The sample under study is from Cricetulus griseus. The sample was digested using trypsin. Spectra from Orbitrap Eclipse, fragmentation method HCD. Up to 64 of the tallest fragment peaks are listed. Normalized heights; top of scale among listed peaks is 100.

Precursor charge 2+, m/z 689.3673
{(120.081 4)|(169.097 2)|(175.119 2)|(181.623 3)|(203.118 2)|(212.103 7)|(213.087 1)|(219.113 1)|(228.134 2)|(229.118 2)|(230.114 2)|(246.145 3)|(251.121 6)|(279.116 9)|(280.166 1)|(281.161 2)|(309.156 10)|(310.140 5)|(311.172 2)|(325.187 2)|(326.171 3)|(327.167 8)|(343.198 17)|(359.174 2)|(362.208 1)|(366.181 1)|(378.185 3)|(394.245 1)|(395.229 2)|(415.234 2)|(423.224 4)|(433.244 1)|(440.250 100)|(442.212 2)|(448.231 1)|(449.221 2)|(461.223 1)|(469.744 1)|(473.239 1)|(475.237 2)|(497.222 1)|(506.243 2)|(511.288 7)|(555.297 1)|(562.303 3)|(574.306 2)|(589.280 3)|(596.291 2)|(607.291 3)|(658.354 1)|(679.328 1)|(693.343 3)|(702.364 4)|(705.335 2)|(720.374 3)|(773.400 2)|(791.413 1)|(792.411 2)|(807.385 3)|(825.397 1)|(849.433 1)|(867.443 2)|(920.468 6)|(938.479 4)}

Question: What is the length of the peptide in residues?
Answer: 12 amino acid residues.

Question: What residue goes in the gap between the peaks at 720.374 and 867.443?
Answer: The difference is 147.069, which corresponds to phenylalanine (F), residue mass 147.068.

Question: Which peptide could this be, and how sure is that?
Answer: FMVQTIFAPPNI, 0.99

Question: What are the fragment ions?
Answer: imm. F (120.081), int(AP) (169.097), int(PN) (212.103), int(FA) (219.113), y2-H2O (228.134), y2-NH3 (229.118), int(QT) (230.114), y2 (246.145), a2 (251.121), b2 (279.116), int(PPN) (309.156), y3-H2O (325.187), y3-NH3 (326.171), y3 (343.198), int(MVQ) (359.174), int(TIF) (362.208), b3 (378.185), y4-NH3 (423.224), int(TIFA) (433.244), y4 (440.250), b4 (506.243), y5 (511.288), b5-H2O (589.280), b5 (607.291), y6 (658.354), b6-H2O (702.364), b6 (720.374), b7-H2O (849.433), b7 (867.443), b8-H2O (920.468), b8 (938.479)

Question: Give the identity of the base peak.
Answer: Identity of m/z 440.250: y4 - the last 4 residues (PPNI), charge 1+.

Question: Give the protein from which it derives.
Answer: Vesicle-associated membrane protein-associated protein A (Vapa, A0A9J7FD42), residues 95 to 106 (other genes whose proteins hold it: 1).

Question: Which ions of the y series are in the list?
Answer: y2, y3, y4, y5 and y6.

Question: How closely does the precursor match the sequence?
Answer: Against the calculated m/z of 689.3654, the error is +2.8 ppm.